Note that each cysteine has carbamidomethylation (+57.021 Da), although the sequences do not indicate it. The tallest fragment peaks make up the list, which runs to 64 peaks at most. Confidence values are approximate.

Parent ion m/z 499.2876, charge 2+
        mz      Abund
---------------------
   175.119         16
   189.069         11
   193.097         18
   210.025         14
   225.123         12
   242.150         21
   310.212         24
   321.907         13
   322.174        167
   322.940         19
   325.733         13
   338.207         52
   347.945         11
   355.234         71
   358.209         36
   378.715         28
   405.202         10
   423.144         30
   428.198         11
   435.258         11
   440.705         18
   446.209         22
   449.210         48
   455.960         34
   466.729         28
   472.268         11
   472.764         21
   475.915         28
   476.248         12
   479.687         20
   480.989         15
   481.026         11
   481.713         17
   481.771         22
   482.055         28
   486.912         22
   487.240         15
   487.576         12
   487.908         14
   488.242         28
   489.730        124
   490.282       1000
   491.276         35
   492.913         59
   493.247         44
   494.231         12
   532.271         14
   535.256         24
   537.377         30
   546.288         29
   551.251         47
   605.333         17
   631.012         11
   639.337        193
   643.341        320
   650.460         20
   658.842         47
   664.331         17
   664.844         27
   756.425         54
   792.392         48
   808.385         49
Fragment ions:
225.123: b2-NH3
242.150: b2
322.174: y6²⁺
338.207: b3-NH3
355.234: b3
358.209: y3
378.715: y7²⁺
435.258: y8²⁺
490.282: precursor-H2O²⁺
546.288: y5
643.341: y6
756.425: y7
Possible peptides:
1) QLLPSTPNK, confident, 98%
Chemical formula: C44H76N12O14
Error: +0.3 ppm
Bonds covered: 5 of 8
Protein: Probable quinol oxidase subunit 2 (qoxA, Q99V36)
Measured neutral mass: 996.561 Da

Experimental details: organism=Staphylococcus aureus. The sample: strain: USA300 JE2; material: cells; medium: tryptic soy agar with 100 mM MgCl2; time: 24 h growth; extract: streptavidin enrichment of probe-labelled proteins. Enzymatic digestion was performed using trypsin. These are CID spectra acquired on LTQ Orbitrap.